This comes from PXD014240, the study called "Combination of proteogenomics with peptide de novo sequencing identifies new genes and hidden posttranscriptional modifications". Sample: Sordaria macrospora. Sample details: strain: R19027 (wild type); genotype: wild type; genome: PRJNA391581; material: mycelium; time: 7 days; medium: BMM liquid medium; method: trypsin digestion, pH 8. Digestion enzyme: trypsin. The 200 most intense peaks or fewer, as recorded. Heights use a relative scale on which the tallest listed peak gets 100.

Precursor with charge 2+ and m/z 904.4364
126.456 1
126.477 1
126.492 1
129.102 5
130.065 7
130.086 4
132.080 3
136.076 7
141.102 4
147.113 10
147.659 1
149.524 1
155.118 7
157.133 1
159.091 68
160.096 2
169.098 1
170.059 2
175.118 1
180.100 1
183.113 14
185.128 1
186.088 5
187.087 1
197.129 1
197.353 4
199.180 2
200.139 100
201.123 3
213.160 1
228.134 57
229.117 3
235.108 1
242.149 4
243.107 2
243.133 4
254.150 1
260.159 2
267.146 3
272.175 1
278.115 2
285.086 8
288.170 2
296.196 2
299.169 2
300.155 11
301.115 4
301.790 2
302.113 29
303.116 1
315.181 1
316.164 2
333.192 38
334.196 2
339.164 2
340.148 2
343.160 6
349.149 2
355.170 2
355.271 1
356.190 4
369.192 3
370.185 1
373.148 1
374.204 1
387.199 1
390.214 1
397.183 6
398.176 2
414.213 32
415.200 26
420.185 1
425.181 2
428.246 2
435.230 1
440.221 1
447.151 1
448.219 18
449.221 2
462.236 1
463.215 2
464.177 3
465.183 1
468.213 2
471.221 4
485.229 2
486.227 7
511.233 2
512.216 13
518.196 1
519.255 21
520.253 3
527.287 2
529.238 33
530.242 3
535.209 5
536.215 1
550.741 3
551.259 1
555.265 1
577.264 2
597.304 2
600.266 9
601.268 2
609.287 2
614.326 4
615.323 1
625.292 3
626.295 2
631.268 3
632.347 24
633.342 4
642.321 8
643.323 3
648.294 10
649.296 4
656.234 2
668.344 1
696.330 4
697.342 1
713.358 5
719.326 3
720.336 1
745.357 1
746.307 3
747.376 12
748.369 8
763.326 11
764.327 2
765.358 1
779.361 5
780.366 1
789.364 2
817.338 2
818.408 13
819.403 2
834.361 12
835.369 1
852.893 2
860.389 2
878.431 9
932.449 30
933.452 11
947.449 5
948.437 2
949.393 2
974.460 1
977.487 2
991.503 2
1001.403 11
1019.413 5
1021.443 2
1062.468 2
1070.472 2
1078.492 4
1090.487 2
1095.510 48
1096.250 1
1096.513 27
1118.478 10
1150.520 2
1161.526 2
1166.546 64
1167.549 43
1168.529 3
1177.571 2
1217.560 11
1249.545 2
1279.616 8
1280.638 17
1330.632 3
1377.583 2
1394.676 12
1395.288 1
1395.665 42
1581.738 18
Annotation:
- 200.139: a2
- 159.091: immonium W
- 1166.546: y10
- 228.134: b2
- 1095.510: y9
- 1167.549: y10 13C
- 333.192: y2
- 529.238: b4
- 414.213: b3
- 932.449: y8
- 302.113: WD internal
- 1096.513: y9 13C
- 415.200: LWD internal
- 632.347: y5
- 519.255: y4
- 448.219: y3
- 818.408: y7
- 512.216: b4-NH3
- 1394.676: y12
- 747.376: y6
- 300.155: DIA internal
- 933.452: y8 13C
- 147.113: y1
- 1279.616: y11
- 642.321: b5
- 136.076: immonium Y
- 397.183: b3-NH3
- 129.102: y1-H2O
- 713.358: b6
- 186.088: NA internal
- 130.086: y1-NH3
- 301.115: NAD internal
- 1078.492: y9-NH3
- 614.326: y5-H2O
- 696.330: b6-NH3
- 229.117: DI internal
- 464.177: YNAD internal
- 530.242: b4 13C
- 520.253: y4 13C
- 201.123: DI-CO internal
- 643.323: b5 13C
- 625.292: b5-NH3
- 160.096: immonium W 13C
- 278.115: YN internal
- 349.149: AYN internal
- 316.164: y2-NH3
- 511.233: b4-H2O
- 334.196: y2 13C
- 449.221: y3 13C
- 463.215: DIAY internal
- 626.295: b5-NH3 13C
- 373.148: ADW internal
- 157.133: IA-CO internal
- 462.236: IAYN internal
- 185.128: IA internal
- 420.185: AYNA internal
- 235.108: AY internal
- 315.181: y2-H2O
- 615.323: y5-H2O 13C
- 465.183: YNAD internal 13C
- 303.116: WD internal 13C
Best hit: NLWDIAYNADLADWK, probability 99%
Formula: C84H118N20O25
Calculated monoisotopic mass: 1806.8577 Da
Mass error: +0.3 ppm
Intensity explained: 67%
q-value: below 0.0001
Organism: Sordaria macrospora
Precursor neutral mass: 1806.858 Da